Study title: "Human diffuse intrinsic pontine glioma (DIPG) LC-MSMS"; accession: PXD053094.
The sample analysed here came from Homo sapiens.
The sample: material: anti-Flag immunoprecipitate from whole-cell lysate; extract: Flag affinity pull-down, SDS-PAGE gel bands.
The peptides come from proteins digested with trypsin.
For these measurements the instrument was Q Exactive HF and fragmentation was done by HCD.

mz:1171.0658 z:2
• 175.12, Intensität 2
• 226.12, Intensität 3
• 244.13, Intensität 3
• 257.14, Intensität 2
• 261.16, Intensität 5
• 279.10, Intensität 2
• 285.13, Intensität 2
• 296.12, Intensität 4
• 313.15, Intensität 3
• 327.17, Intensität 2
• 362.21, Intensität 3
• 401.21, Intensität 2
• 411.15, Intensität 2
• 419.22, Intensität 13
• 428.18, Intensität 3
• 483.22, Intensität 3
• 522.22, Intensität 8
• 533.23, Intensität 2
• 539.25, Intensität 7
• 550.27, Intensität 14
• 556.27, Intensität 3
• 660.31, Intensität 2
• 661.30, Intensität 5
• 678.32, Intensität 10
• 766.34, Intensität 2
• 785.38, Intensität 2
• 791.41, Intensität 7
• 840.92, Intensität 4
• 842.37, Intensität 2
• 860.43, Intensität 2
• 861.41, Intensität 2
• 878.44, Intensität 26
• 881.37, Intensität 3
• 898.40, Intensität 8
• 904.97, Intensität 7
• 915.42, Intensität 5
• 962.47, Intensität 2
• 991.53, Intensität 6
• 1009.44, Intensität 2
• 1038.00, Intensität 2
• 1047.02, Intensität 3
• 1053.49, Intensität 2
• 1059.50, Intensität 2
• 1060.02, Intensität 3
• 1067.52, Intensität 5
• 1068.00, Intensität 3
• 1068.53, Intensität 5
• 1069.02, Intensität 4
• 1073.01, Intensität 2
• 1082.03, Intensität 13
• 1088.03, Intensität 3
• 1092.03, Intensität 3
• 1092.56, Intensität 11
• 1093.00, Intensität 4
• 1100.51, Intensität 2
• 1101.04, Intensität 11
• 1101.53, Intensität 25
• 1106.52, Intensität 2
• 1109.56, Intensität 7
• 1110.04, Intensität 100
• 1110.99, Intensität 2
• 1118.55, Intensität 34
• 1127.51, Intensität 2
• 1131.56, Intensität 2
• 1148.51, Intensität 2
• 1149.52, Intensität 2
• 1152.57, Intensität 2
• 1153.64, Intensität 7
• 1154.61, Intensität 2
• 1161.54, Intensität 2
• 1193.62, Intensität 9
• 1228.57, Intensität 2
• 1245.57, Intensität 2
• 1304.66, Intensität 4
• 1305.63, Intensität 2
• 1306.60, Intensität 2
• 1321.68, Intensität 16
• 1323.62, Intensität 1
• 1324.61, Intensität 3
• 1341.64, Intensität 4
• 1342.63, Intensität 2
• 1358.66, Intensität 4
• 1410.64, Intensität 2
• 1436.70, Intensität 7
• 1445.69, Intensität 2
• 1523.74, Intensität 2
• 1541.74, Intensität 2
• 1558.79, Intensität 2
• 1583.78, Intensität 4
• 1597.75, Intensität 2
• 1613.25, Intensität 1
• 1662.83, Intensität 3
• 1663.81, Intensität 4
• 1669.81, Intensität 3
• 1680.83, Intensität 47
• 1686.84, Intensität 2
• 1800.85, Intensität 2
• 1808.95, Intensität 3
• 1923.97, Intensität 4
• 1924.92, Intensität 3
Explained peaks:
y2 261.16
y3 362.21
y4 419.22
y5 550.27
y6 678.32
y7 791.41
y8 878.44
y9 991.53
y11 1193.62
y12 1321.68
y13 1436.70
y14 1583.78
y15 1680.83
y15^2 840.92
y16^2 904.97
b5 661.30
b9 1148.51
b14 1663.81
y2-NH3 244.13
y4-H2O 401.21
y6-H2O 660.31
y8-H2O 860.43
y8-NH3 861.41
y12-NH3 1304.66
y15-H2O 1662.83
b9 iso1 1149.52
Possible peptides:
#1 (+57.02)-MQTDKPFDQTTISLQMGTNK	favoured, 70%
Precursor neutral mass: 2340.117 Da